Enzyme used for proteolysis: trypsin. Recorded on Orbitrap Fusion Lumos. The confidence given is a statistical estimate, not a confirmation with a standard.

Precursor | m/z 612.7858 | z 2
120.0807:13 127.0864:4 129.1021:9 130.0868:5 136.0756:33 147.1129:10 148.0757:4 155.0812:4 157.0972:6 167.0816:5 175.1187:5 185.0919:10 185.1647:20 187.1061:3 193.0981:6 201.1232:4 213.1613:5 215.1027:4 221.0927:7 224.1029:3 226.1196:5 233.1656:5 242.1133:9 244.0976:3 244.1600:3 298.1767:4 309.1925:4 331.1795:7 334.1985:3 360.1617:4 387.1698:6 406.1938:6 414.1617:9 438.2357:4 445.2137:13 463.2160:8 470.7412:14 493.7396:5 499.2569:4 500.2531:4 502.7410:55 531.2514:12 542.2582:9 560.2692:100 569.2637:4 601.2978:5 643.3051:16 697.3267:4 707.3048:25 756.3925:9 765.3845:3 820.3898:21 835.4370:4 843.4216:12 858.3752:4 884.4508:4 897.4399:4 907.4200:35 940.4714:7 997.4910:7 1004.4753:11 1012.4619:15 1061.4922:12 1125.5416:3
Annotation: {"147.1129": "y1", "406.1938": "y4", "463.2160": "y5", "560.2692": "y6", "707.3048": "y7", "820.3898": "y8", "907.4200": "y9", "1004.4753": "y10", "502.7410": "y10++", "1061.4922": "y11", "531.2514": "y11++", "221.0927": "b2", "129.1021": "y1-H2O", "130.0868": "y1-NH3", "542.2582": "y6-H2O", "643.3051": "y7-CH4SO", "756.3925": "y8-CH4SO", "843.4216": "y9-CH4SO", "445.2137": "y9-H2O++", "940.4714": "y10-CH4SO", "470.7412": "y10-CH4SO++", "493.7396": "y10-H2O++", "997.4910": "y11-CH4SO", "387.1698": "b4-H2O", "500.2531": "b5-H2O", "601.2978": "b6-CH4SO", "193.0981": "a2", "127.0864": "internal GP-CO", "155.0812": "internal GP", "157.0972": "internal PS-CO", "167.0816": "internal PS-H2O", "185.0919": "internal PS", "201.1232": "internal SL", "224.1029": "internal GPS-H2O", "242.1133": "internal GPS", "298.1767": "internal PSL", "414.1617": "internal PGGSD", "136.0756": "imm(Y)"}
Top hit: YGPSLM(ox)PGGSDK
Conf.: 99%
Runners-up: none found
Error: +6.4 ppm; Cleavages seen: 9 of 11; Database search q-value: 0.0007; Residues the ladder does not order: G9-D11